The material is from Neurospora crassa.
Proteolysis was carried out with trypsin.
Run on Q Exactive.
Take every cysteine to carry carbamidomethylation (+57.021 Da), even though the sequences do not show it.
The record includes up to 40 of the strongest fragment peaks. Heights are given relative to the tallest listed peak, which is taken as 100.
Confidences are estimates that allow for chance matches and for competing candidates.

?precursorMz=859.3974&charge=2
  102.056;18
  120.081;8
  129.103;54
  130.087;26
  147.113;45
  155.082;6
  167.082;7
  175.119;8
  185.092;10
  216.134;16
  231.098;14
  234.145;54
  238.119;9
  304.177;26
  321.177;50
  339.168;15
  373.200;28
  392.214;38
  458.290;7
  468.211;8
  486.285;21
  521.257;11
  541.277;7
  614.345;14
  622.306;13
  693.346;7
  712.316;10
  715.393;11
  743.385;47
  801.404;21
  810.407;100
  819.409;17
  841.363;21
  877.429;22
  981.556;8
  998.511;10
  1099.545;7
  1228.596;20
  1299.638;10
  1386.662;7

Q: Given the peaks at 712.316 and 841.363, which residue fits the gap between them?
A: Observed difference: 129.047. Matching residue: glutamate (E). Residue mass: 129.043.

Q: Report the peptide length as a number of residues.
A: The peptide has 15 residues.

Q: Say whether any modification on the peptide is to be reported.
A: Yes, report phosphorylation on S3.

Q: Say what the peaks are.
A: 102.056: E immonium | 120.081: F immonium | 129.103: y1-H2O | 130.087: y1-NH3 | 147.113: y1 | 167.082: internal-PS-H2O | 185.092: internal-PS | 216.134: y2-H2O | 231.098: internal-TE | 234.145: y2 | 304.177: b2 | 321.177: y3 | 373.200: b3-H3PO4 | 392.214: y4 | 486.285: b4-H3PO4 | 521.257: y5 | 614.345: b5-H3PO4 | 622.306: y6 | 693.346: y7 | 712.316: b5 | 743.385: b6-H3PO4 | 810.407: prec-H3PO4^2 | 841.363: b6 | 877.429: y9 | 998.511: b9-H3PO4 | 1099.545: b10-H3PO4 | 1228.596: b11-H3PO4 | 1299.638: b12-H3PO4 | 1386.662: b13-H3PO4

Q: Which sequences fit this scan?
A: RFS(+79.97)IQEPSATEASSK
Est. probability: 99%

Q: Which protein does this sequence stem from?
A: Aminotransferase (NCU03500, F5HES1), residues 31 to 45.

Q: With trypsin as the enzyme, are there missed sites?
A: 1, C-terminal to R1.

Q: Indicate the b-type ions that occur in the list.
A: b2, b5 and b6.

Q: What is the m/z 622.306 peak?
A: The signal at m/z 622.306 corresponds to y6, namely the last 6 residues (TEASSK), charge 1+.